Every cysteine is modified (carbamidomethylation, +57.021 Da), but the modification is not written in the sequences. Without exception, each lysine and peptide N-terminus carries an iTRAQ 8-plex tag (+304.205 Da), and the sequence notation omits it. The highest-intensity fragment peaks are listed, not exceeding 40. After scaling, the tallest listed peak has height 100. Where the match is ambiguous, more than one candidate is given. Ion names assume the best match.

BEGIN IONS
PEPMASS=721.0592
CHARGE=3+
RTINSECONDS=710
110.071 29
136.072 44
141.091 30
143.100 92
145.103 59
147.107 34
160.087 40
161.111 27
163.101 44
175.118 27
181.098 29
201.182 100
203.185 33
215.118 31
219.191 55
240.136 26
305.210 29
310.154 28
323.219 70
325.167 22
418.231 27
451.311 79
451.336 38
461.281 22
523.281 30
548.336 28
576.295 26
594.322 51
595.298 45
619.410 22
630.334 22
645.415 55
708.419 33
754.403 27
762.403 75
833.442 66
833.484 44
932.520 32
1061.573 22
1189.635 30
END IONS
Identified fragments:
451.311 y1
645.415 y3
323.219 y3++
523.281 b2
594.322 b3
762.403 b5
833.442 b6
932.520 b7
1061.573 b8
1189.635 b9
305.210 tag ion
Top candidate: MSAPAAVEQPTEPPK (99%)
Modifications: only the fixed ones; Elemental formula: C81[13C]14H157N23[15N]2O29S; Calculated monoisotopic mass: 2160.1710 Da; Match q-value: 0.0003; Protein's organism: Arachis hypogaea; Order taken from the database: M1-S2, P4-A5, P10-E12

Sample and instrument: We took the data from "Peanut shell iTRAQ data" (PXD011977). Sample from Arachis hypogaea. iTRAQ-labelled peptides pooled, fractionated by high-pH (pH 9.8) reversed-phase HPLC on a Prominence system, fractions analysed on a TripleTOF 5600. Conditions of this sample: run type: fraction series; material: shell; extract: high-pH reversed-phase peptide fraction; itraq channels: mixed treatment conditions. Proteolysis was carried out with trypsin. Acquisition was done on TripleTOF 5600.